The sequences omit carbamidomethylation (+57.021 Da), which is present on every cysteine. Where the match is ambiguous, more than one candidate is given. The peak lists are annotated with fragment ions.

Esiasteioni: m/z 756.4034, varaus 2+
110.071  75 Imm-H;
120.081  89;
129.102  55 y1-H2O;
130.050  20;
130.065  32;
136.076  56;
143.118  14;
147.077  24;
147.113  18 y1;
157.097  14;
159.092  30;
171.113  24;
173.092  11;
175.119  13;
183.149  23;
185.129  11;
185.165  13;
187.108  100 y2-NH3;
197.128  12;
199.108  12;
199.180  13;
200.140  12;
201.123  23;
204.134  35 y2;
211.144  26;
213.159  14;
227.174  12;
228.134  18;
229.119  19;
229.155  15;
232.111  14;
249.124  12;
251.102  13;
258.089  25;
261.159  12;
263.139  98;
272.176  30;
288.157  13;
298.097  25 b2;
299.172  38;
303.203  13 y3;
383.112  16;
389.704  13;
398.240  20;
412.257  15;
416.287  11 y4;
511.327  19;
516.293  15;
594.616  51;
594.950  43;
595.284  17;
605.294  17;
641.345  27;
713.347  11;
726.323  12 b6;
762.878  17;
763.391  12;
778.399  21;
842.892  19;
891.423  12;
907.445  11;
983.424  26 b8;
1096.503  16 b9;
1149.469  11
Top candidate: HCLSDLEQILVGK
Estimated probability: 0.90
Mods: only the fixed ones
Formula: C65H110N18O21S
Theoretical neutral mass: 1510.7814 Da
Precursor error: +7.2 ppm
Intensity explained: 25%
Cleavages seen: 7 of 12
Order not shown by the fragments: H1-C2, L3-L6, E7-Q8

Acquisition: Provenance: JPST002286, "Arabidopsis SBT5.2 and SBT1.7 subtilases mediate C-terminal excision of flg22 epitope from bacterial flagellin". Sample conditions: organism: Arabidopsis thaliana; strain: Columbia; material: leaf apoplastic fluid; genotype: wild type; extract: Lys-C/trypsin digest. Enzyme used for proteolysis: trypsin. Fragment spectra were generated by HCD and measured on Q Exactive.